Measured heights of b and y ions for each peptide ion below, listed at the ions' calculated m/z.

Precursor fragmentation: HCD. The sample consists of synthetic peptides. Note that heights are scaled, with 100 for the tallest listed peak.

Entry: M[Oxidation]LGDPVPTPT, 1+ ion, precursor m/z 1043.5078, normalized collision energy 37
217.118 : 100 [y2]
261.127 : 28 [b2]
318.148 : 8 [b3]
415.219 : 10 [y4]
433.175 : 49 [b4]
530.228 : 6 [b5]
629.296 : 4 [b6]

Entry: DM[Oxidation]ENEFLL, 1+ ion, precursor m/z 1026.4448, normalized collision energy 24
263.070 : 9 [b2]
392.112 : 11 [b3]
506.155 : 20 [b4]
635.198 : 79 [b5]
782.266 : 94 [b6]
895.350 : 100 [b7]

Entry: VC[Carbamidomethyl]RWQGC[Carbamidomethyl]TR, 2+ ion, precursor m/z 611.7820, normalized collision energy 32
175.119 : 60 [y1]
260.106 : 32 [b2]
276.167 : 12 [y2]
416.207 : 31 [b3]
482.233 : 21 [y7^2]
493.219 : 43 [y4]
602.287 : 26 [b4]
621.277 : 39 [y5]
730.345 : 23 [b5]
807.357 : 100 [y6]
947.397 : 48 [b7]
1048.445 : 12 [b8]

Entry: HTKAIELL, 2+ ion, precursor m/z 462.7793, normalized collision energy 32
132.102 : 73 [y1]
239.114 : 43 [b2]
245.186 : 61 [y2]
276.169 : 12 [b5^2]
340.690 : 26 [b6^2]
367.209 : 7 [b3]
374.229 : 55 [y3]
397.232 : 44 [b7^2]
438.246 : 26 [b4]
551.330 : 49 [b5]
680.373 : 100 [b6]
686.445 : 4 [y6]
787.492 : 7 [y7]
793.457 : 27 [b7]

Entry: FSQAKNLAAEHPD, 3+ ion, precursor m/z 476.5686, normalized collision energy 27
134.045 : 60 [y1]
231.098 : 74 [y2]
235.108 : 27 [b2]
368.156 : 18 [y3]
395.216 : 11 [b7^2]
434.203 : 12 [b4]
497.199 : 10 [y4]
533.270 : 28 [y10^2]
568.236 : 78 [y5]
597.299 : 38 [y11^2]
639.273 : 69 [y6]
640.815 : 100 [y12^2]
676.341 : 22 [b6]
789.425 : 13 [b7]

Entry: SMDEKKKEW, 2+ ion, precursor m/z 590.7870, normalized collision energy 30
205.097 : 56 [y1]
219.080 : 34 [b2]
334.107 : 29 [b3]
424.237 : 17 [y6^2]
462.235 : 24 [y3]
463.149 : 14 [b4]
481.751 : 64 [y7^2]
488.742 : 65 [b8^2]
547.271 : 31 [y8^2]
590.330 : 100 [y4]
718.425 : 22 [y5]
719.339 : 15 [b6]
847.434 : 41 [b7]
962.494 : 61 [y7]
976.477 : 26 [b8]